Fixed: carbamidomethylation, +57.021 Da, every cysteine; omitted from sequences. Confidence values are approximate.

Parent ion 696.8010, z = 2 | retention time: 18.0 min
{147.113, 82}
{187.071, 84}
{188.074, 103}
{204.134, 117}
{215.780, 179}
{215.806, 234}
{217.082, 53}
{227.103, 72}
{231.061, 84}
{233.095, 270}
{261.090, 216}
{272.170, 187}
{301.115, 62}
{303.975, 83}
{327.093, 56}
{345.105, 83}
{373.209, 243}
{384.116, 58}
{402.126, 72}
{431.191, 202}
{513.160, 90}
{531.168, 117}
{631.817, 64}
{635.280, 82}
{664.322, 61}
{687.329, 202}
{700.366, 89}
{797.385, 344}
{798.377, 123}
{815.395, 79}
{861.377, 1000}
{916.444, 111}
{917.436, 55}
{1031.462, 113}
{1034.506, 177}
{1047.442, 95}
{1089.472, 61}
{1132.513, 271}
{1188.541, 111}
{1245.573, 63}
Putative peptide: METDTDAQQPEK
Posterior probability: 99%
PTMs: none; Molecular formula: C55H89N15O25S; Protein match: SWI/SNF related, matrix associated, actin dependent regulator of chromatin subfamily c member 1 (SMARCC1, F1MYU1); Protein positions: 983-994; Neutral mass: 1391.587 Da; Order not fixed by the main ion series: M1-E2, A7-Q9, P10-E11
Marked peaks: y7-H2O 797.39; y10 1132.51; a2 233.10; y3 373.21; b2 261.09; y7-NH3 798.38; y9 1031.46; y8 916.44; y6 700.37; y1 147.11; y7 815.40
Another precursor seems to contribute: DDGGGEPESM[Oxidation]EPR, 2+, precursor 696.27. Ions: b2 231.06; y2 272.17; b4 345.11; b5 402.13; b6 531.17; y5 635.28; y7 861.38; y9 1047.44

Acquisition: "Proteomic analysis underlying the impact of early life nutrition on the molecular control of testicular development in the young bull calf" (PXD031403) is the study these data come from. The sample derives from Bos taurus. Peptides were produced with trypsin as the protease. Mass spectrometer Q Exactive, fragmentation HCD.